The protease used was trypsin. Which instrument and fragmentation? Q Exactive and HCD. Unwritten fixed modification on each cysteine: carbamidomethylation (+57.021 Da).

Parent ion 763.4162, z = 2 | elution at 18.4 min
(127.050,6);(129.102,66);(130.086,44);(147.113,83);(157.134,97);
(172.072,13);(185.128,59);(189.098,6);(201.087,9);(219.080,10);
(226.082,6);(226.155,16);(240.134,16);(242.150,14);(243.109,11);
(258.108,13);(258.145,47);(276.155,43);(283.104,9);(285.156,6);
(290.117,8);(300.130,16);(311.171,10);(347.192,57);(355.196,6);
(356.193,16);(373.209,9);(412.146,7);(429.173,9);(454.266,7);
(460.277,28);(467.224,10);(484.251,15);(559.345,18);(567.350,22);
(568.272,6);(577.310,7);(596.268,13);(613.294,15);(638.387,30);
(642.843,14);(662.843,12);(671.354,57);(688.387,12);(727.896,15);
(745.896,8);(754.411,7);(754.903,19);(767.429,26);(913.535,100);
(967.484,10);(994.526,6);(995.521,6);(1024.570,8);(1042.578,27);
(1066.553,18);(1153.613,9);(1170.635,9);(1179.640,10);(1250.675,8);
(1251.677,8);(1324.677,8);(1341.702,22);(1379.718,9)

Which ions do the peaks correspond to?
129.102 = y1-H2O, 130.086 = y1-NH3, 147.113 = y1, 157.134 = a2, 172.072 = internal GN, 185.128 = b2, 201.087 = internal AE, 226.155 = internal PK, 242.150 = b3, 243.109 = internal NQ, 258.108 = internal QE, 258.145 = y2-H2O, 276.155 = y2, 285.156 = internal LGN, 300.130 = internal GNQ, 347.192 = y3, 355.196 = internal EPK, 356.193 = b4, 429.173 = internal GNQE, 454.266 = internal PKEV, 460.277 = y4, 467.224 = b5-NH3, 484.251 = b5, 559.345 = y5, 567.350 = internal PKEVL, 577.310 = y10-NH3^2, 596.268 = b6-NH3, 613.294 = b6, 638.387 = internal PKEVLA, 642.843 = y11^2, 662.843 = y12-NH3^2, 671.354 = y12^2, 688.387 = y6, 727.896 = y13^2, 754.411 = prec-H2O^2, 754.903 = prec-NH3^2, 913.535 = y8, 967.484 = b9, 1024.570 = y9-H2O, 1042.578 = y9, 1066.553 = b10, 1153.613 = y10-NH3, 1170.635 = y10, 1179.640 = b11, 1250.675 = b12, 1251.677 = b12 13C, 1324.677 = y12-NH3, 1341.702 = y12, 1379.718 = b13

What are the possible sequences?
ALGNQEPKEVLAEK (99%)